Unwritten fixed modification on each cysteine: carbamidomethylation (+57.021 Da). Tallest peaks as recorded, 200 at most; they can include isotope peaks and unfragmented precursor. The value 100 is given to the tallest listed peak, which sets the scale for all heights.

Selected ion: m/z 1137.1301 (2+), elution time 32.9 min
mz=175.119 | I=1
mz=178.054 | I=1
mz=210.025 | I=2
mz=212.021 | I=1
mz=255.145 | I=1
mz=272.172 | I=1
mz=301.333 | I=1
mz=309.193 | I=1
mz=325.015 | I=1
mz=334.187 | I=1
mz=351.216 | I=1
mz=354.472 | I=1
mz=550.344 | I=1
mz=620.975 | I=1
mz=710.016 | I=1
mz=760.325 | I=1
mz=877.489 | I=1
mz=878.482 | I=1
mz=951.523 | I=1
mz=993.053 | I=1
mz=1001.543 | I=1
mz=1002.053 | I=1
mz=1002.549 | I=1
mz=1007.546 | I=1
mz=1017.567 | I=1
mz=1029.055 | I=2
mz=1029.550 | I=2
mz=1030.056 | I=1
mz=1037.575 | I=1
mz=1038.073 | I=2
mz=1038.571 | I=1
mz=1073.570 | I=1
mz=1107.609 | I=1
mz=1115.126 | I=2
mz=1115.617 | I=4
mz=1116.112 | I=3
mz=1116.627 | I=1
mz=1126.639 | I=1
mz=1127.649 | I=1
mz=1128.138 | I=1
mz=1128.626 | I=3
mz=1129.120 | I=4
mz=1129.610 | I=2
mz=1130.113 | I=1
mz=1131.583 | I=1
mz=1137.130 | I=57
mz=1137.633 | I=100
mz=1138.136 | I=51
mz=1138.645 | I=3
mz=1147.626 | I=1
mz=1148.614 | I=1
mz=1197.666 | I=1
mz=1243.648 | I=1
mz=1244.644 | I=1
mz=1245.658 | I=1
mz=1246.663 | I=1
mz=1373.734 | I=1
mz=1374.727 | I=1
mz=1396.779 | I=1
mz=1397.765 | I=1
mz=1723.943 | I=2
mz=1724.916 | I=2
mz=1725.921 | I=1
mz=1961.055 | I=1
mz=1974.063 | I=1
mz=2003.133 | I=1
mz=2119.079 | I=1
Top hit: KAPPRPGPVPEAAQPFLFTPR (0.90)
Modifications: none
Elemental formula: C107H165N29O26
Calculated monoisotopic mass: 2272.2481 Da
Precursor mass error: -1.1 ppm
Explained intensity: 90%
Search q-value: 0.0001
Protein's organism: Homo sapiens
Order not shown by the fragments: K1-A2, P3-R5, P6-V9, P10-E11, A13-Q14, P15-T19
Explained peaks:
175.119	y1
255.145	y2-17
272.172	y2
351.216	PPR internal
550.344	b5
877.489	y7
993.053	b19-17^2
1001.543	b19^2
1002.053	b19^2 13C
1002.549	b19^2 13C2
1029.055	y19-17^2
1029.550	y19-17^2 13C
1030.056	y19-17^2 13C2
1037.575	y19^2
1038.073	y19^2 13C
1038.571	y19^2 13C2
1126.639	b11
1127.649	b11 13C
1128.138	precursor-18^2
1128.626	precursor-17^2
1129.120	precursor-17^2 13C
1137.130	precursor^2
1137.633	precursor^2 13C
1138.136	precursor^2 13C2
1138.645	precursor^2 13C3
1147.626	y10
1197.666	b12
1373.734	y12
1374.727	y12 13C
1396.779	b14
1723.943	y16

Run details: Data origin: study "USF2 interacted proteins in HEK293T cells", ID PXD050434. In terms of species, the sample is from Homo sapiens. The sample: strain: HEK293T; material: cells; genotype: overexpression of GFP-USF2; treatment: GFP-Trap pull-down (bait GFP-USF2); extract: GFP-Trap eluate. The digest was prepared with trypsin. Fragment spectra were generated by HCD and measured on Orbitrap Exploris 240.